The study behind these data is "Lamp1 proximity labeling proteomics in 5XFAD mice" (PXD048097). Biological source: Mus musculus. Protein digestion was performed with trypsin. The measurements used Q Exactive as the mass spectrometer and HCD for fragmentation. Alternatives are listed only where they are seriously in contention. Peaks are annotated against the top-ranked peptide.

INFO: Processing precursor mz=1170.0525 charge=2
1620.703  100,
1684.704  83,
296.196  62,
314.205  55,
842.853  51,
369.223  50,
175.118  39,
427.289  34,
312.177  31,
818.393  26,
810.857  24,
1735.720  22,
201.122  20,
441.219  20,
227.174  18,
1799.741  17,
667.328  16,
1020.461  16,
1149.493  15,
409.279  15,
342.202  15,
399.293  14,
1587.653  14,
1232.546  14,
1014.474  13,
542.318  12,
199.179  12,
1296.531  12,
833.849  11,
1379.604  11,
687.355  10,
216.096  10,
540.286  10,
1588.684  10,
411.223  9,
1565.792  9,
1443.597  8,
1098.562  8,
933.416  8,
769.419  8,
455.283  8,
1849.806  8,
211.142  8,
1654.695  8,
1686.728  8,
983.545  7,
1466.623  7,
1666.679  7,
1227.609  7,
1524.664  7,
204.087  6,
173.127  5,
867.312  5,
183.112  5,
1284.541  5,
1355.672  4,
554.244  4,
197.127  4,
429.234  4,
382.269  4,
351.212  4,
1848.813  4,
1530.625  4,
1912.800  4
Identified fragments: 173.127 = a2; 175.118 = y1; 183.112 = b2-H2O; 199.179 = internal LL-CO; 201.122 = b2; 227.174 = internal LL; 296.196 = b3-H2O; 312.177 = y2; 314.205 = b3; 342.202 = internal LLD; 399.293 = a4; 409.279 = b4-H2O; 427.289 = b4; 441.219 = y3; 455.283 = internal LLLD; 540.286 = y4; 687.355 = y5; 810.857 = y14-CH4SO(2+); 818.393 = y6; 833.849 = y14-H2O(2+); 842.853 = y14(2+); 933.416 = y7; 1020.461 = y8; 1149.493 = y9; 1296.531 = y10; 1379.604 = y11-CH4SO; 1443.597 = y11; 1466.623 = y12-CH4SO; 1530.625 = y12; 1587.653 = y13; 1620.703 = y14-CH4SO; 1666.679 = y14-H2O; 1684.704 = y14; 1735.720 = y15-CH4SO; 1799.741 = y15; 1848.813 = y16-CH4SO; 1849.806 = y16-CH4SO M+1; 1912.800 = y16
Best hit: ISLLLDPGSFM(ox)ESDMFVEHR
Estimated confidence: 99%
Theoretical neutral mass: 2338.0974 Da
Precursor error: -3.0 ppm
Explained intensity: 77%
Bonds covered: 18 of 19
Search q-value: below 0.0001
Protein: Propionyl-CoA carboxylase beta chain, mitochondrial (Pccb, Q99MN9)
Protein positions: 72-91
Measured neutral mass: 2338.090 Da
Order not shown by the fragments: I1-S2